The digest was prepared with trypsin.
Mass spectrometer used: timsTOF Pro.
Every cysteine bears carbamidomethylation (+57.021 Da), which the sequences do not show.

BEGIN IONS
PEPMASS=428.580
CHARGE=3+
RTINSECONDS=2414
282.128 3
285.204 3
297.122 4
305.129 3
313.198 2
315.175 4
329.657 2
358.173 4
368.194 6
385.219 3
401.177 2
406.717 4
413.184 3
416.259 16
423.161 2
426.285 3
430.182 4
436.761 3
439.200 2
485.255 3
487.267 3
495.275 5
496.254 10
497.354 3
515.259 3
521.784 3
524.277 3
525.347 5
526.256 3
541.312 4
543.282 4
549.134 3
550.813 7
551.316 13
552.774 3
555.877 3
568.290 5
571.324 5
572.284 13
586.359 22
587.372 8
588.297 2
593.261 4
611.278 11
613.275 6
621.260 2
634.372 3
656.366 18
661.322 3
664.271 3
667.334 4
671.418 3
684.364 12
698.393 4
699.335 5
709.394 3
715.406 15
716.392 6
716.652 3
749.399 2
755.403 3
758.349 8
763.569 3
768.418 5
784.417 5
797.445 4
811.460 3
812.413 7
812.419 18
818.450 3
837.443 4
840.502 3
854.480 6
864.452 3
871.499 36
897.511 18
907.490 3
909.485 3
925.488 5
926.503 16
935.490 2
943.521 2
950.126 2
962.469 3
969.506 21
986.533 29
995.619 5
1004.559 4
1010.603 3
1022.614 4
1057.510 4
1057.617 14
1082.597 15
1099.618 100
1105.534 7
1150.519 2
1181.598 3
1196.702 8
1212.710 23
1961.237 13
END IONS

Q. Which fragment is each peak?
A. y3 +QLR 416.259 | y5 +GI 586.359 | y6 +E 715.406 | y7 +R 871.499 | y8 +D 986.533 | y9 +I 1099.618 | y10 +I 1212.710 | b7 755.403 | y7-NH3 854.480 | y8-NH3 969.506 | y8-NH3++ 485.255 | y9-NH3 1082.597 | y9-H2O++ 541.312 | internal-IDR 385.219 | internal-DRE 401.177

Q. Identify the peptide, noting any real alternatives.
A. AIIDREGIQLR
Confidence: 99%

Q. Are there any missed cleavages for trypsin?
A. Yes, 1; the enzyme did not cut after R5.